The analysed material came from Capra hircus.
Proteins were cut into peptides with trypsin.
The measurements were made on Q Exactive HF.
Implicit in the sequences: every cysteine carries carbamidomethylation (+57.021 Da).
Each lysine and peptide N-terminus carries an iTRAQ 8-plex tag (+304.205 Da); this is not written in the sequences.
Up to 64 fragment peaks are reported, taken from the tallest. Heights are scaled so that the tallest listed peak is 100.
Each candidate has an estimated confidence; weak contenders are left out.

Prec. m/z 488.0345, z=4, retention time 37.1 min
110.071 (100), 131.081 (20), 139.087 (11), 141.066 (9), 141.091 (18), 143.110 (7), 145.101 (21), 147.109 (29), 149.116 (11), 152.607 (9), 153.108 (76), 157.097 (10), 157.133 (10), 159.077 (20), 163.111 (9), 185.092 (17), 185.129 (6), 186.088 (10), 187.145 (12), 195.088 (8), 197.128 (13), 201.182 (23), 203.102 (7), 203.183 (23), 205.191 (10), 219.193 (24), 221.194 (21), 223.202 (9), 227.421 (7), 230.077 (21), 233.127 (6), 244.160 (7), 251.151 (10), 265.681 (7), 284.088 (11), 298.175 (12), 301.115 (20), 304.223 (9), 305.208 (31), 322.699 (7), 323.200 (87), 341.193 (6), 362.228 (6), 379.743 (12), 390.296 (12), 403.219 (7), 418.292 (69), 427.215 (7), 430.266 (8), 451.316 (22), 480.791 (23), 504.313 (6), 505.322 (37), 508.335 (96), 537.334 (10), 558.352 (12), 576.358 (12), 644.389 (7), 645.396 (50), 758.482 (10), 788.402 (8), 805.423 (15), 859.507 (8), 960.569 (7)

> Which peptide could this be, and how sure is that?
LSANDAITTLHGK
Confidence: confident, 99%

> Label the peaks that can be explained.
110.07: immonium H, 131.08: SA-CO internal, 141.07: SA-H2O internal, 157.13: AI-CO internal, 159.08: SA internal, 185.09: TT-H2O internal, 185.13: AI internal, 186.09: AN internal, 195.09: HG internal, 203.10: TT internal, 230.08: ND internal, 251.15: LH internal, 301.12: AND internal, 305.21: intact tag, 323.20: y3 2+, 379.74: y4 2+, 390.30: a1, 418.29: b1, 430.27: y5 2+, 451.32: y1, 480.79: y6 2+, 505.32: b2, 508.34: y2, 537.33: y7 2+, 558.35: b3-H2O, 576.36: b3, 645.40: y3, 758.48: y4, 788.40: b5-NH3, 805.42: b5, 859.51: y5, 960.57: y6